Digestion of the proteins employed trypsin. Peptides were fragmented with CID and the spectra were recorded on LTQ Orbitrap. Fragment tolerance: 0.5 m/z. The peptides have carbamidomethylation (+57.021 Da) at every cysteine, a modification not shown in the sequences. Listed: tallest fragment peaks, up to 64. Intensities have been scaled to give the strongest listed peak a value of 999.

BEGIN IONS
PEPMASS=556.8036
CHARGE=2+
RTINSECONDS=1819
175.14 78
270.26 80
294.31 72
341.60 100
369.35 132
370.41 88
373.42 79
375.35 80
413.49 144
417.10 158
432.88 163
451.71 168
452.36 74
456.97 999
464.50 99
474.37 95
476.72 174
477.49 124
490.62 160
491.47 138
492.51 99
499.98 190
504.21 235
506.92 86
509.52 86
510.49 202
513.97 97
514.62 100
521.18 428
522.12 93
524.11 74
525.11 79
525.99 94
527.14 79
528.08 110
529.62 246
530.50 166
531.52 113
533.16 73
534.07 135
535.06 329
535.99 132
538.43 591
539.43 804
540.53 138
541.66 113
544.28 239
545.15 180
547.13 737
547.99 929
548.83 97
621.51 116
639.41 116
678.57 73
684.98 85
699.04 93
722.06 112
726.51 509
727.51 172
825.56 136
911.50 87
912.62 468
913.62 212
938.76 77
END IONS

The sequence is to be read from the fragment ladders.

A neutral mass of 1111.593 Da follows from the precursor at m/z 556.8036 with charge 2+.

The y-ion series, read from the C-terminus, with a start of 19.018 (water plus a proton):
y1 175.14: +156.12 = R
y3 373.42: +198.28 = a gap, perhaps P + T, or V + V
y4 510.49: +137.07 = H
y5 639.41: +128.92 = E
y6 726.51: +87.10 = S
y7 825.56: +99.05 = V
y8 912.62: +87.06 = S
What is left from the last y ion to MH+: 199.98 = a gap, perhaps A + E, or L/I + S, or T + V

From the N-terminus, the b series, with one proton (1.007) as its origin:
b ion 474.37: +473.36 = a stretch that the mass alone does not identify
b ion 938.76: +464.39 = a stretch that the mass alone does not identify
Delta (MH+ - H2O - last b): 155.83 = R

That gives [199.98]SVSEH[198.28]R; these steps do not settle the rest.

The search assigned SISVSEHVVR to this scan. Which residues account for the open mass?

SI weighs 200.116, for the gap of 199.98.
VV weighs 198.137, for the gap of 198.28.
Calculated mass 1111.599 Da; observed 1111.593 Da.

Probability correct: 0.90
Fragment ions:
* 175.14 = y1
* 270.26 = b3-H2O
* 369.35 = b4-H2O
* 373.42 = y3
* 413.49 = y7 2+
* 456.97 = y8 2+
* 474.37 = b5
* 510.49 = y4
* 547.99 = prec-H2O 2+
* 639.41 = y5
* 726.51 = y6
* 727.51 = y6 isotope
* 825.56 = y7
* 912.62 = y8
* 913.62 = y8 isotope
* 938.76 = b9